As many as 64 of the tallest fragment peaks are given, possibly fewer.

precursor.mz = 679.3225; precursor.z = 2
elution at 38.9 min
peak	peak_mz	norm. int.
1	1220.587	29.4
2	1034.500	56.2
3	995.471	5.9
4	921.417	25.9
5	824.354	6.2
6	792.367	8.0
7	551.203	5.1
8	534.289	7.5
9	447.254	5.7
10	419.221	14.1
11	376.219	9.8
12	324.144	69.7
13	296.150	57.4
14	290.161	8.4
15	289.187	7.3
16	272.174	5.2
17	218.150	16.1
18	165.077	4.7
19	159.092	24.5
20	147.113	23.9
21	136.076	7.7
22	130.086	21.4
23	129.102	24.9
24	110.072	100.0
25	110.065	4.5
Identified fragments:
  110.072 immonium H
  129.102 y1-18
  130.086 y1-17
  147.113 y1
  159.092 immonium W
  218.150 y2
  289.187 y3
  296.150 a2
  324.144 b2
  376.219 y4
  419.221 b3-18
  447.254 y5
  534.289 y6
  792.367 y8
  824.354 b6
  921.417 y9
  1034.500 y10
  1220.587 y11
Interpretation: HWLEEESASAAK
Confidence in the match: firm
Chemical formula: C59H88N16O21
Bonds covered: 10 of 11
Precursor neutral mass: 1356.630 Da
Stretches of unproven order: none

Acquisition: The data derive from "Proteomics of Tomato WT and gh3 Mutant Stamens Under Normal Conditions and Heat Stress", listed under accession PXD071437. The sample analysed here came from Solanum lycopersicum. The sample: strain: Micro-Tom; material: stamens from 10 mm floral buds. Proteolysis was carried out with trypsin. Tandem mass spectra were obtained on Q Exactive.